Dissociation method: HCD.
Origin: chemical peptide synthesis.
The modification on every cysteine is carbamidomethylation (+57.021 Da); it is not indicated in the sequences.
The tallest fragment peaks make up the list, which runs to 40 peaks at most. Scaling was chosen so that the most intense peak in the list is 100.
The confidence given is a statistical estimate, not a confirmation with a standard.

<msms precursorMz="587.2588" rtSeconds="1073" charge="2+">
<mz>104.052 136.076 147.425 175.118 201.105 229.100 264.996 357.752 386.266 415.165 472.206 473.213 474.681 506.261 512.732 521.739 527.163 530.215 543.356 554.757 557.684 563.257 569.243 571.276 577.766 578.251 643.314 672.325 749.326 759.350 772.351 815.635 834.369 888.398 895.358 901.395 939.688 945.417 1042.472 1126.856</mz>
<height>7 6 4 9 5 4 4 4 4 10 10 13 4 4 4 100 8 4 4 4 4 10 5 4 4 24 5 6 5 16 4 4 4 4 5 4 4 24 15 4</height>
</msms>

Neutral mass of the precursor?
It is 1172.503 Da, since (m/z − 1.00728) × 2 gives that value.

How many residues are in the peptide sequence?
It has 10 residues.

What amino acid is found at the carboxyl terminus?
Residue: arginine (R).

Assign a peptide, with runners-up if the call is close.
MPGESTVCHR (0.99)

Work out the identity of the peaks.
y9++ at 521.74; precursor-H2O++ at 578.25; y8 at 945.42; y6 at 759.35; y9 at 1042.47; y8++ at 473.21; b4 at 415.17; y3 at 472.21; y1 at 175.12; imm(M) at 104.05; y5 at 672.33; a2 at 201.11; b2 at 229.10; y7 at 888.40; y4 at 571.28; y9-H2O++ at 512.73

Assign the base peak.
Peak m/z 521.739 -> y9++: the last 9 residues (PGESTVCHR), charge 2+.

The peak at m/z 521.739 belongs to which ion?
m/z 521.739 represents y9++, namely the last 9 residues (PGESTVCHR), charge 2+.